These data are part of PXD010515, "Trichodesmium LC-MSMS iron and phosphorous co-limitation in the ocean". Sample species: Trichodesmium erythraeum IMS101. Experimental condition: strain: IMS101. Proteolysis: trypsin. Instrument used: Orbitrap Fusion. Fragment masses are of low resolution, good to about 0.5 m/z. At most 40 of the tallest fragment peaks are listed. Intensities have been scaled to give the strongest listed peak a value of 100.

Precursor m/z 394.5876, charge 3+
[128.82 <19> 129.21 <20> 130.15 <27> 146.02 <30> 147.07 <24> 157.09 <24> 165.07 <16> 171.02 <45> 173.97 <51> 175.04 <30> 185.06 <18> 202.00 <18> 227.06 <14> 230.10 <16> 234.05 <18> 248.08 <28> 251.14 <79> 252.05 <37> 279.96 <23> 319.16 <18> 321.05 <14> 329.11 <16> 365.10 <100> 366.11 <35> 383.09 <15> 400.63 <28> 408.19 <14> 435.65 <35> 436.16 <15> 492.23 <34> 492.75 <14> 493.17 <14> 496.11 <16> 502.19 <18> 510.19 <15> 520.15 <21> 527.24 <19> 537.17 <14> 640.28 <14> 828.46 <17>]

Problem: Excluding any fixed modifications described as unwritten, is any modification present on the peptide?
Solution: No reportable modification.

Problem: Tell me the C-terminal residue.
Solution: Arginine, written R.

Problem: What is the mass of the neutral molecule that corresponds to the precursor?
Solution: The value is 1180.741 Da, the product of (m/z − 1.00728) and 3.

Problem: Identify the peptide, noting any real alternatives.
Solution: VVLAAALVNRR, probability 99%

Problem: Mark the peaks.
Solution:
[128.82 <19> [unknown] 129.21 <20> [unknown] 130.15 <27> [unknown] 146.02 <30> [unknown] 147.07 <24> [unknown] 157.09 <24> [unknown] 165.07 <16> [unknown] 171.02 <45> [a2] 173.97 <51> [unknown] 175.04 <30> [unknown] 185.06 <18> [unknown] 202.00 <18> [unknown] 227.06 <14> [unknown] 230.10 <16> [unknown] 234.05 <18> [unknown] 248.08 <28> [unknown] 251.14 <79> [unknown] 252.05 <37> [unknown] 279.96 <23> [unknown] 319.16 <18> [unknown] 321.05 <14> [unknown] 329.11 <16> [y5^2+] 365.10 <100> [y6^2+] 366.11 <35> [unknown] 383.09 <15> [b4] 400.63 <28> [y7^2+] 408.19 <14> [unknown] 435.65 <35> [y8^2+] 436.16 <15> [unknown] 492.23 <34> [y9^2+] 492.75 <14> [unknown] 493.17 <14> [unknown] 496.11 <16> [unknown] 502.19 <18> [unknown] 510.19 <15> [unknown] 520.15 <21> [unknown] 527.24 <19> [y4-17] 537.17 <14> [unknown] 640.28 <14> [unknown] 828.46 <17> [unknown]]

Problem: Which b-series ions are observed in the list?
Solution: b4.